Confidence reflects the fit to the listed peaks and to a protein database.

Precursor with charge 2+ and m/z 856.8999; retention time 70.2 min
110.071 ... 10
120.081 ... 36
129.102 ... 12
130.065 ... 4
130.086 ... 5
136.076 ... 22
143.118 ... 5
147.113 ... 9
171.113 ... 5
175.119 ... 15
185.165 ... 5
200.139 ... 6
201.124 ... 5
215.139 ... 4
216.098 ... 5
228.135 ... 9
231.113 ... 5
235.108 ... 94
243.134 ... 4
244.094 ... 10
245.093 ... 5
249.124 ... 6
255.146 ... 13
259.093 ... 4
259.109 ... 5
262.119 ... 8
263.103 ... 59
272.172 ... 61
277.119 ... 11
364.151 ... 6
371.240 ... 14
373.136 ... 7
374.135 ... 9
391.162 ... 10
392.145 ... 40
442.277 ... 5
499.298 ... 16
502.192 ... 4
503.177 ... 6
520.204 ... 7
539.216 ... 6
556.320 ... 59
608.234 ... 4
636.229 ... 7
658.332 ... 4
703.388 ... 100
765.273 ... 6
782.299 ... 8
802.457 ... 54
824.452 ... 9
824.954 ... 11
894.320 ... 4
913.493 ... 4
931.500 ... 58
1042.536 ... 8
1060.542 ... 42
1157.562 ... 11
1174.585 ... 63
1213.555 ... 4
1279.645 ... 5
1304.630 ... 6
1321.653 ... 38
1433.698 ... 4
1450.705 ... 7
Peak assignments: [(175.119, "y1+"), (272.172, "y2+"), (371.240, "y3+"), (442.277, "y4+"), (499.298, "y5+"), (556.320, "y6+"), (703.388, "y7+"), (802.457, "y8+"), (931.500, "y9+"), (1060.542, "y10+"), (1174.585, "y11+"), (1321.653, "y12+"), (1450.705, "y13+"), (263.103, "b2+"), (392.145, "b3+"), (539.216, "b4+"), (782.299, "b6+"), (255.146, "y2-NH3+"), (913.493, "y9-H2O+"), (1042.536, "y10-H2O+"), (1157.562, "y11-NH3+"), (1304.630, "y12-NH3+"), (245.093, "b2-H2O+"), (374.135, "b3-H2O+"), (636.229, "b5-NH3+"), (765.273, "b6-NH3+"), (894.320, "b7-NH3+"), (235.108, "a2+"), (364.151, "a3+"), (143.118, "int. AV-CO"), (171.113, "int. AV"), (216.098, "int. NE-CO"), (228.135, "int. GAV"), (244.094, "int. NE"), (249.124, "int. FE-CO"), (259.093, "int. EE"), (259.109, "int. FE-H2O"), (262.119, "int. FN"), (277.119, "int. FE"), (373.136, "int. NEE"), (391.162, "int. EFN"), (520.204, "int. EFNE"), (120.081, "imm. F")]
Putative peptide: DFEFNEEVFGGAVPR (99%)
Mods: none
Formula: C78H109N19O25
Calculated mass: 1711.7842 Da
Explained intensity: 87%
Protein: Elongation factor G (GQ588_08695, A0A857DHC2)
Organism: Dehalobacter restrictus

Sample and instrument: Derived from Dehalobacter restrictus. The peptides come from proteins digested with trypsin. Run on Orbitrap Exploris 480, fragmented with HCD.